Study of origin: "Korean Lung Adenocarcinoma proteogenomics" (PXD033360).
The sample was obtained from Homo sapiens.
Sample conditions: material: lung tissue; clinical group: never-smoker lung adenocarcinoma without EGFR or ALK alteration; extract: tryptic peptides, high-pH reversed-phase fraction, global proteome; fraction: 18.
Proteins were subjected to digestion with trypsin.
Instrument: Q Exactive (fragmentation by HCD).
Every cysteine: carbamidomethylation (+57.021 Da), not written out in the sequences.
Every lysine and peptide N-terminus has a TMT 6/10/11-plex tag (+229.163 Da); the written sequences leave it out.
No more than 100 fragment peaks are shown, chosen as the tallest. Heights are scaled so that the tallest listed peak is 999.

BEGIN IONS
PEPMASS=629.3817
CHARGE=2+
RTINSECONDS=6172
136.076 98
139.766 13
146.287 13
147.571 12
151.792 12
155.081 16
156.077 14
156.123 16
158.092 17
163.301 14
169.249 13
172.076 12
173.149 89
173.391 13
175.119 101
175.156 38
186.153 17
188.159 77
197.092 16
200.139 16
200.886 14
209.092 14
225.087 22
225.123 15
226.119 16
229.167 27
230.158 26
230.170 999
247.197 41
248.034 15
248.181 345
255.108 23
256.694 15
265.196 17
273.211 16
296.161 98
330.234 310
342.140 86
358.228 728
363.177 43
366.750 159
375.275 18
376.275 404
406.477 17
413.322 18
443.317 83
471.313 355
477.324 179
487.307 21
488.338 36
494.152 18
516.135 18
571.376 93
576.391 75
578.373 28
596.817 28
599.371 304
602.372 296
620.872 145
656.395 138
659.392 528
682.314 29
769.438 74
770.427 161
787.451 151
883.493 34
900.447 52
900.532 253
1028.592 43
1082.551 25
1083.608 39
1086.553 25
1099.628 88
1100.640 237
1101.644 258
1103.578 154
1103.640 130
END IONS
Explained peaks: 376.275 [y1 +K], 602.372 [y3 +PE], 659.392 [y4 +G], 787.451 [y5 +Q], 900.532 [y6 +L], 358.228 [b1 +Q], 471.313 [b2 +L], 599.371 [b3 +Q], 656.395 [b4 +G], 487.307 [y2-18], 769.438 [y5-18], 770.427 [y5-17], 330.234 [a1], 443.317 [a2], 571.376 [a3], 620.872 [p-17^2], 155.081 [int. GP], 230.170 [whole tag]
Interpretation: QLQGPEK [fairly confident]
Calculated mass: 1256.7494 Da; Matched intensity: 62%; Source protein: Perilipin-3 (PLIN3, O60664); Protein positions: 308-314; Species: Homo sapiens; Measured neutral mass: 1256.749 Da